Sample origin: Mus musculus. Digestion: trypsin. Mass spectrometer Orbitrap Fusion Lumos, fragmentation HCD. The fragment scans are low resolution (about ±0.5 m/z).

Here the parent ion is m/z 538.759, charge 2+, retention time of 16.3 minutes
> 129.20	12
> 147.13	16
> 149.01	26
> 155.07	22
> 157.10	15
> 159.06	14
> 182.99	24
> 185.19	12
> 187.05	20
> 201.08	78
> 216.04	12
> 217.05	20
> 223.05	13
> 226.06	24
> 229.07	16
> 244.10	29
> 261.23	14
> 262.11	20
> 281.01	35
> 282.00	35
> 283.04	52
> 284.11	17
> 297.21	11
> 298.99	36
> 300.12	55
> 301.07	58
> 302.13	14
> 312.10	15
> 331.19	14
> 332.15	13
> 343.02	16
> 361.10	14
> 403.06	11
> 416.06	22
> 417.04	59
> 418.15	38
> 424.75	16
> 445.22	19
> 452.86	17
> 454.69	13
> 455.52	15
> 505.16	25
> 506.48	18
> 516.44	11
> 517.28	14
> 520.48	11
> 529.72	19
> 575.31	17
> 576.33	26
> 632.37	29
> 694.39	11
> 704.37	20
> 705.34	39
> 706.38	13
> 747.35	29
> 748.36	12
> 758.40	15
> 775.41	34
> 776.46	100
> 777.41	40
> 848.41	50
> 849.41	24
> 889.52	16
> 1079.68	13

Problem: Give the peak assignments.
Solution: {"y1 +K": 147.13, "y2 +P": 244.10, "y3 +S": 331.19, "y5 +VS": 517.28, "y6 +D": 632.37, "y7 +D": 747.35, "y8 +T": 848.41, "y8²⁺": 424.75, "b2 +EV": 229.07, "b4 +TD": 445.22, "y1-H2O": 129.20, "y2-H2O": 226.06, "b3-H2O": 312.10, "a2": 201.08, "precursor-H2O²⁺": 529.72, "y7 M+1": 748.36, "y8 M+1": 849.41}

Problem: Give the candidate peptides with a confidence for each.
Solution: EVTDDVSSPK (prob. 99%)